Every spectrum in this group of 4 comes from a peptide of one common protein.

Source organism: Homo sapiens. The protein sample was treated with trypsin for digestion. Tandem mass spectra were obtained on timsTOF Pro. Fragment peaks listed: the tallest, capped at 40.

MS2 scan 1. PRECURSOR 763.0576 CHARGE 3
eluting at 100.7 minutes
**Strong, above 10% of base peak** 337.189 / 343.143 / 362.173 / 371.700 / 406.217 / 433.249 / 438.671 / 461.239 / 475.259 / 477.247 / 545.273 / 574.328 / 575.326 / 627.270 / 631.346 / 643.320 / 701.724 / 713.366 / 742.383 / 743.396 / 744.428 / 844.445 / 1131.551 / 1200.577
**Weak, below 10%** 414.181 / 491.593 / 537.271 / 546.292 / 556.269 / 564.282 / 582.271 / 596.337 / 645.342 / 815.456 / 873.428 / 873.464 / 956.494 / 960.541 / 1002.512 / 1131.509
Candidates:
* FVDVLGLEEESLGSVPAPAC[Propionamide]AL, 0.99
Matched peaks:
  545.273 y_5
  713.366 y_7
  956.494 y_10
  362.173 b_3
  461.239 b_4
  574.328 b_5
  631.346 b_6
  744.428 b_7
  873.464 b_8
  1002.512 b_9
  1131.551 b_10
  1200.577 b_11-18
  337.189 internal-PAPA
  343.143 internal-PAC[Propionamide]
  414.181 internal-APAC[Propionamide]
  582.271 internal-PAPAC[Propionamide]A

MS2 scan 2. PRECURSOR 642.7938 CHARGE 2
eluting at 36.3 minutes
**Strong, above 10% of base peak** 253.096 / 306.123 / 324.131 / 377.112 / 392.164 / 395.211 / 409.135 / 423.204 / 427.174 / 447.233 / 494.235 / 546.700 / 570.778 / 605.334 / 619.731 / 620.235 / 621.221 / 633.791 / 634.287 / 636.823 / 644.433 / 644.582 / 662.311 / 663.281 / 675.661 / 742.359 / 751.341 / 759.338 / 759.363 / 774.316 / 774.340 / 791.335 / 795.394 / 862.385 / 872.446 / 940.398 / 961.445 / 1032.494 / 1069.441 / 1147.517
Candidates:
* HDAVAQEGQC[Propionamide]R, 0.99
Matched peaks:
  663.281 y_5
  791.335 y_6
  862.385 y_7
  961.445 y_8
  1032.494 y_9
  1147.517 y_10
  253.096 b_2
  324.131 b_3
  423.204 b_4
  494.235 b_5
  751.341 b_7
  774.316 y_6-17
  306.123 b_3-18
  633.791 precursor-18^2+
  634.287 precursor-17^2+

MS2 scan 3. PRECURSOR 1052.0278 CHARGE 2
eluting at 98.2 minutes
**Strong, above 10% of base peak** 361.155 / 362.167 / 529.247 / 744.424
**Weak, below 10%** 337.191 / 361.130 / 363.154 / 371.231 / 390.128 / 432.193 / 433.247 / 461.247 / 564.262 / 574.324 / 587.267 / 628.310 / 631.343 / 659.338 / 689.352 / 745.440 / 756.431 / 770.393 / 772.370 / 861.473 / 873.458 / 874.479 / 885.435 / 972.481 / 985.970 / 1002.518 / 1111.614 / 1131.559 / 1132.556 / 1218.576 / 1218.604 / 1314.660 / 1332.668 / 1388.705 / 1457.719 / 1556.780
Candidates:
* FVDVLGLEEESLGSVPAPAC[Propionamide], 0.99
Matched peaks:
  361.155 y_3
  432.193 y_4
  529.247 y_5
  628.310 y_6
  772.370 y_8
  885.435 y_9
  972.481 y_10
  362.167 b_3
  461.247 b_4
  574.324 b_5
  631.343 b_6
  744.424 b_7
  873.458 b_8
  1002.518 b_9
  1131.559 b_10
  1218.576 b_11
  1388.705 b_13
  1457.719 b_14-18
  1556.780 b_15-18
  433.247 a_4

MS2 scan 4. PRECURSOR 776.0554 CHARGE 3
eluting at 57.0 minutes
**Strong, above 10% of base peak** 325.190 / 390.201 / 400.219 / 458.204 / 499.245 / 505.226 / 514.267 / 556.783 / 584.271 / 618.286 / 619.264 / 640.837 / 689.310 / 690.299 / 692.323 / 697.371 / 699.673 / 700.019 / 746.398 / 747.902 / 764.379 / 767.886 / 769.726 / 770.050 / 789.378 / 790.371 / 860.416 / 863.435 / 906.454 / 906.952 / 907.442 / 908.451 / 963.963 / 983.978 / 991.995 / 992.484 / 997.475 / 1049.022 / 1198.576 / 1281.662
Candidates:
* QTIGNSC[Propionamide]GTIGLIHAVANN[Deamidated]QDK, 0.90
Matched peaks:
  390.201 y_3
  505.226 y_4
  619.264 y_5
  690.299 y_6
  789.378 y_7
  860.416 y_8
  997.475 y_9
  499.245 y_9^2+
  640.837 y_12^2+
  697.371 y_13^2+
  747.902 y_14^2+
  863.435 y_16^2+
  906.952 y_17^2+
  963.963 y_18^2+
  992.484 y_19^2+
  1049.022 y_20^2+
  400.219 b_4
  514.267 b_5
  767.886 y_15-17^2+
  983.978 y_19-17^2+
  325.190 b_3-18
  584.271 b_6-17
  1198.576 b_12-18
  770.050 precursor-18^3+

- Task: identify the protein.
  Ubiquitin carboxyl-terminal hydrolase isozyme L1 (UCHL1, P09936).

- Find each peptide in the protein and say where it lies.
  FVDVLGLEEESLGSVPAPAC (28-47), FVDVLGLEEESLGSVPAPACAL (28-49), QTIGNSCGTIGLIHAVANNQDK (84-105), HDAVAQEGQCR (143-153).

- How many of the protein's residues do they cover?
  55 of 223 residues; coverage 25%.